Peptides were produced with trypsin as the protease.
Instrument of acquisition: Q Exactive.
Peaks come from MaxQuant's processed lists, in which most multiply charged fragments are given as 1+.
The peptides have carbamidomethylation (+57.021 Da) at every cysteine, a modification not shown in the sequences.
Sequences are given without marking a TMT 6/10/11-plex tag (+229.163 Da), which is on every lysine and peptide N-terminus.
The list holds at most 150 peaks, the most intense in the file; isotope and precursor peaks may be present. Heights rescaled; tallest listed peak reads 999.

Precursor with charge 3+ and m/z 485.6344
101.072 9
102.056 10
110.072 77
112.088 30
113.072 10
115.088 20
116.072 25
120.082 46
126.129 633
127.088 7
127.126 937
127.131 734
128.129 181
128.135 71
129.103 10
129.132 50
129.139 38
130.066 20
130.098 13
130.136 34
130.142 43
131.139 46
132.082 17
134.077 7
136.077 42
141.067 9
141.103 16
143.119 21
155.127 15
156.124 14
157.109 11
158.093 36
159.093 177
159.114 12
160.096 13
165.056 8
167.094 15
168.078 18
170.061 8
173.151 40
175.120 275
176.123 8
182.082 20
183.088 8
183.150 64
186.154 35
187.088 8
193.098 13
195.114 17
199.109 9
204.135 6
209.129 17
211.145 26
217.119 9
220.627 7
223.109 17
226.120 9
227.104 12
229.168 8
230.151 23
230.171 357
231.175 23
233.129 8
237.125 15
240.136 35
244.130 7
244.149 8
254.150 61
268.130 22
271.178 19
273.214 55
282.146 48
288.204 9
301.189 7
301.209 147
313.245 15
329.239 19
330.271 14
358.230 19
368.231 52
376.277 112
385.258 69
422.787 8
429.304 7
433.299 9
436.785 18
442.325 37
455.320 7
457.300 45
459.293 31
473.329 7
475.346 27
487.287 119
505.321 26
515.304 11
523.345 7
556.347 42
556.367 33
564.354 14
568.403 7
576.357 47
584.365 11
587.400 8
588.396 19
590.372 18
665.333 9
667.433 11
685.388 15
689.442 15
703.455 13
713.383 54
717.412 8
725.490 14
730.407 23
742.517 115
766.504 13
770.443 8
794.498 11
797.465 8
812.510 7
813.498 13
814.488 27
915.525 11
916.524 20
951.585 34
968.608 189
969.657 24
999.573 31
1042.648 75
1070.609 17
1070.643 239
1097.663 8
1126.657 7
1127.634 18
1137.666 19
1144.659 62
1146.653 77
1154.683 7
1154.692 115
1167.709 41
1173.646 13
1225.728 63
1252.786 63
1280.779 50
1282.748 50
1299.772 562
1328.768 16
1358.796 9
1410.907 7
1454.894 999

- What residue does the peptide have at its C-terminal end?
  Arginine, i.e. R.

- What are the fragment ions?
  102.056 (imm. E), 112.088 (imm. R-NH3), 126.129 (reporter ion), 127.126 (reporter ion), 127.131 (reporter ion), 128.129 (reporter ion), 128.135 (reporter ion), 129.132 (reporter ion), 129.139 (reporter ion), 130.136 (reporter ion), 130.142 (reporter ion), 131.139 (reporter ion), 157.109 (y1-H2O), 158.093 (y1-NH3), 159.093 (imm. W), 160.096 (imm. W+i), 175.120 (y1), 176.123 (y1+i), 230.171 (intact tag), 231.175 (intact tag+i), 271.178 (y2-NH3), 273.214 (a1), 288.204 (y2), 301.209 (b1), 368.231 (y3-NH3), 385.258 (y3), 459.293 (a2), 487.287 (b2), 556.347 (a3), 568.403 (internal KPI), 584.365 (internal PEK), 685.388 (a4), 713.383 (b4), 725.490 (y4-NH3), 742.517 (y4), 770.443 (internal WPEK), 794.498 (internal PEKPI), 951.585 (y6-NH3), 968.608 (y6), 1042.648 (a5), 1070.643 (b5), 1137.666 (y7-NH3), 1154.692 (y7), 1167.709 (b6), 1252.786 (a7), 1280.779 (b7), 1454.894 (precursor)

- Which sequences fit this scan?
  AWPEKPIR - almost certain